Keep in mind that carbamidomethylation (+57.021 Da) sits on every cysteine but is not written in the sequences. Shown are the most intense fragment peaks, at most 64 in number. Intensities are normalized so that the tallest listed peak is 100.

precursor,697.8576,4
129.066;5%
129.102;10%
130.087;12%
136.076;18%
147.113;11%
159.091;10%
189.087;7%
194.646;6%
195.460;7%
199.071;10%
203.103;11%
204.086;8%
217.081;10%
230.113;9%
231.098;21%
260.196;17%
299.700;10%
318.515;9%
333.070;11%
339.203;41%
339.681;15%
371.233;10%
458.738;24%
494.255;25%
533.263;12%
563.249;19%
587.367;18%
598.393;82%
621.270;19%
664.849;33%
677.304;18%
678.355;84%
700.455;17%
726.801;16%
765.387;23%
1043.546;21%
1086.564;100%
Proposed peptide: TEIGHIQHAVIESNSEDTQTPLQIK
Posterior probability: 0.90
PTMs: none
Formula: C119H194N34O43
Calculated mass: 2787.4039 Da
Precursor mass error: -0.9 ppm
Explained intensity: 70%
Bond coverage: 9 of 24
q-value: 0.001
Source protein: P-type Ca(2+) transporter (PF3D7_0106300, Q76NN8)
Residues: 236-260
Taxon: Plasmodium falciparum
Observed mass: 2787.401 Da
Matched peaks: 147.113 (y1), 260.196 (y2), 598.393 (y5), 299.700 (y5++), 231.098 (b2), 458.738 (b8++), 494.255 (b9++), 1086.564 (b10), 664.849 (b12++), 765.387 (b14++), 129.102 (y1-H2O), 130.087 (y1-NH3), 371.233 (y3-NH3), 678.355 (y12-H2O++), 203.103 (a2), 189.087 (ES-CO internal), 199.071 (ES-H2O internal), 217.081 (ES internal), 230.113 (TQ internal), 339.203 (PLQ internal)

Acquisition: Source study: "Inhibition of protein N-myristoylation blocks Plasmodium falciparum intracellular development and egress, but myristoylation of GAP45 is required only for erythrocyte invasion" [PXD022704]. The sample material stems from Plasmodium falciparum 3D7. Saponin-lysed parasites; YnMyr-labelled proteins clicked to AzTB biotin, neutravidin-enriched, reduced, alkylated, on-bead trypsin digested, StageTip desalted; nanoLC C18 50 cm, Q Exactive DDA HCD, label-free quantification. Sample conditions: strain: 3D7; material: schizont-stage parasites (saponin-lysed infected erythrocytes); treatment: vehicle (DMSO); time: 11 hours labelling, 34 to 45 hours post-invasion; medium: RPMI 1640 with Albumax II; extract: YnMyr-labelled proteins, neutravidin enriched. For digestion, trypsin was used. Instrument = Q Exactive.